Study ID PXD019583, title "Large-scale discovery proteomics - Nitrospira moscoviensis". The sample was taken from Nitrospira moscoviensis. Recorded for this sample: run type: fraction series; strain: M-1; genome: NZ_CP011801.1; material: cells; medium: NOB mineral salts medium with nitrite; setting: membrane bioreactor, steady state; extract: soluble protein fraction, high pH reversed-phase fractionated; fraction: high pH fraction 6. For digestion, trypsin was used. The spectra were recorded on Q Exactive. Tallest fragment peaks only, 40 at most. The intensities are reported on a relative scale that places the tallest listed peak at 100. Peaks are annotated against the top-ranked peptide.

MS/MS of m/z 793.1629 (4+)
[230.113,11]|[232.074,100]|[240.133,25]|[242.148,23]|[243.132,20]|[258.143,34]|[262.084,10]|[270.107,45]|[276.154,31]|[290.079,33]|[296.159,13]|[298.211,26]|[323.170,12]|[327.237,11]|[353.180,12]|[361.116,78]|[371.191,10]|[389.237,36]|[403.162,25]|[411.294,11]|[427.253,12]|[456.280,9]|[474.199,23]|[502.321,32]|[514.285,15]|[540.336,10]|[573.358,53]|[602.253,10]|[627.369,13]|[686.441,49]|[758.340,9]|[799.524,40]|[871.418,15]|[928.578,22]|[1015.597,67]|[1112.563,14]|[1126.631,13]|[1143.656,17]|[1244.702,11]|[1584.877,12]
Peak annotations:
276.154,y2
389.237,y3
502.321,y4
573.358,y5
686.441,y6
799.524,y7
1015.597,y9
1143.656,y10
1244.702,y11
1584.877,y15
232.074,b2
361.116,b3
474.199,b4
602.253,b6
258.143,y2-18
1126.631,y10-17
230.113,internal-TQ
240.133,internal-PAA
242.148,internal-LAG
243.132,internal-EL
262.084,internal-C(+57.02)E-28
290.079,internal-C(+57.02)E
298.211,internal-LLA
371.191,internal-ELAG
403.162,internal-C(+57.02)EL
411.294,internal-LLAL
427.253,internal-ELLA
Peptide: AC(+57.02)ELAGIYVDDHKLPAATTQSELLALIEK
How sure: 99%
PTMs: carbamidomethylation on C2
Chemical formula: C140H229N35O46S
Theoretical neutral mass: 3168.6377 Da
Intensity explained: 80%
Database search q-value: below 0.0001
From protein: Bifunctional protein FolD (folD, A0A0K2G8C4)
Protein's organism: Nitrospira moscoviensis
Residues the ladder does not order: A1-C2, A5-G6, I7-L14, P15-T18, S21-E22, E28-K29